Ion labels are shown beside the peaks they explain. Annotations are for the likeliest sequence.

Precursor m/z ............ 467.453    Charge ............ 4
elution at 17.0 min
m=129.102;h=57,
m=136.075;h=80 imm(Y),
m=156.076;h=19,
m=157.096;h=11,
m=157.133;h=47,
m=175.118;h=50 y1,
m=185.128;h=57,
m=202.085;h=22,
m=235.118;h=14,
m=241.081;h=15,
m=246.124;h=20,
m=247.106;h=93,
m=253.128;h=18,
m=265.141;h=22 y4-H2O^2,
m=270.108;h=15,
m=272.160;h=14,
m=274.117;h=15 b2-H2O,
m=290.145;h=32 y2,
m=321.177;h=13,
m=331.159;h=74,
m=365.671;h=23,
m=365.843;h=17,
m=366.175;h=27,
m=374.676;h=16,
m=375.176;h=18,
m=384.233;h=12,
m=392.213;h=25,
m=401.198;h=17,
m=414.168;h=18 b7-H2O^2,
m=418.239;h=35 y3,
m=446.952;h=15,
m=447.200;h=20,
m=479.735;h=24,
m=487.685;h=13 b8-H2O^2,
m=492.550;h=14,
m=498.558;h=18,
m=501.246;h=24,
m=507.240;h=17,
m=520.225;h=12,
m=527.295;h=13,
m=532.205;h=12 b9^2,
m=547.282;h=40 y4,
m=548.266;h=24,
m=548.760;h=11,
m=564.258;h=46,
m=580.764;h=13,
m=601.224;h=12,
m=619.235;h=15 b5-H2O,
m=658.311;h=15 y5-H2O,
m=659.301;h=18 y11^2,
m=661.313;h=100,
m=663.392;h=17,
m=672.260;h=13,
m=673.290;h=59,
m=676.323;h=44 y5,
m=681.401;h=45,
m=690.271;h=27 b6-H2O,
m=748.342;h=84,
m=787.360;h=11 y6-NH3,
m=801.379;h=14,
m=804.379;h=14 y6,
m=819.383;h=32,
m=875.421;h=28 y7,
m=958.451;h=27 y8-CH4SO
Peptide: QYEESAHM[Oxidation]AQEEKDR
Confidence: firm
Mods: oxidation on M8
Monoisotopic mass: 1865.7850 Da
Bond coverage: 8 of 14
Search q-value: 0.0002
Species: Mytilus edulis
Observed mass: 1865.783 Da
Another precursor seems to contribute: LASPGDASSK, charge 2, m/z 466.74; its peaks: b2 185.13, b3 272.16, y3 321.18, y4 392.21, y5 507.24, y6 564.26, y7 661.31, y8 748.34, y9 819.38

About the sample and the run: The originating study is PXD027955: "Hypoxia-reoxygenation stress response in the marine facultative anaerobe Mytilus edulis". The sample was prepared from Mytilus edulis. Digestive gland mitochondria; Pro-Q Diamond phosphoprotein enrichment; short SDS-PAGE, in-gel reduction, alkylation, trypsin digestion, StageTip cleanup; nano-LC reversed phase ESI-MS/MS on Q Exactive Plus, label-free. Digestion: trypsin.